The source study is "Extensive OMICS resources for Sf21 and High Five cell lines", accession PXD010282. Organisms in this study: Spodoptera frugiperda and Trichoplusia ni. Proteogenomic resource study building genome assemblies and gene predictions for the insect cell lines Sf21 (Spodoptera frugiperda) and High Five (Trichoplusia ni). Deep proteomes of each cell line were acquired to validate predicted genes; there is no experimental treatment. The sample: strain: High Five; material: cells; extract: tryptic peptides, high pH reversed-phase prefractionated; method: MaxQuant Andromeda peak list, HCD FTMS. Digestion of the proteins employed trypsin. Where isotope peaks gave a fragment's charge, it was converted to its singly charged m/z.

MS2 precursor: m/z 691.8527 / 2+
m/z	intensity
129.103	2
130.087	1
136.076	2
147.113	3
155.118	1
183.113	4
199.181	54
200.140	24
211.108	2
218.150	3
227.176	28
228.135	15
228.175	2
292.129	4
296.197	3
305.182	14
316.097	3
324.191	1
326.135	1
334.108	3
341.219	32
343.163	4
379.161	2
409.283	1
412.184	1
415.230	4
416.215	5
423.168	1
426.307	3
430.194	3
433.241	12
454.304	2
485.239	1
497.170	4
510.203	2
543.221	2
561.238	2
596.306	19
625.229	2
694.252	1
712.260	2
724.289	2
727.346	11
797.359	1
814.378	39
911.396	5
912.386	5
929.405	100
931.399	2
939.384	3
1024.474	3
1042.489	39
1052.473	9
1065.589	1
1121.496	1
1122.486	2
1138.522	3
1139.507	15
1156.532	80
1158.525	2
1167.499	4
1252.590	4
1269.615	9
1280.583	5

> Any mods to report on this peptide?
No modifications to list.

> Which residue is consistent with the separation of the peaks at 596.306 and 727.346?
Peak-to-peak difference 131.040; matches methionine (M), residue mass 131.040.

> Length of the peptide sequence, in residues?
It has 12 residues.

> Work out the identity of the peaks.
y1 +K at 147.113 | y2 +A at 218.150 | y3 +S at 305.182 | y4 +Q at 433.241 | y5 +Y at 596.306 | y6 +M at 727.346 | y7 +S at 814.378 | y8 +D at 929.405 | y9 +I at 1042.489 | y10 +N at 1156.532 | y11 +L at 1269.615 | b2 +LL at 227.176 | b3 +N at 341.219 | b4 +I at 454.304 | y1-H2O at 129.103 | y1-NH3 at 130.087 | y2-H2O at 200.140 | y4-H2O at 415.230 | y4-NH3 at 416.215 | y8-H2O at 911.396 | y8-NH3 at 912.386 | y9-H2O at 1024.474 | y10-H2O at 1138.522 | y10-NH3 at 1139.507 | y11-NH3 at 1252.590 | b3-NH3 at 324.191 | a2 at 199.181 | a4 at 426.307 | internal-LN at 228.135 | internal-YQ at 292.129 | internal-DSM-H2O at 316.097 | internal-DSM at 334.108 | internal-NID at 343.163 | internal-YQS at 379.161 | internal-MYQ at 423.168 | internal-NIDS at 430.194 | internal-DSMY at 497.170 | internal-SMYQ at 510.203 | imm(Y) at 136.076

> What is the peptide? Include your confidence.
LLNIDSMYQSAK
ID confidence: 99%

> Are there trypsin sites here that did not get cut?
None.

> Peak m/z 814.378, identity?
The identity of the m/z 814.378 peak is y7: the last 7 residues (SMYQSAK), charge 1+.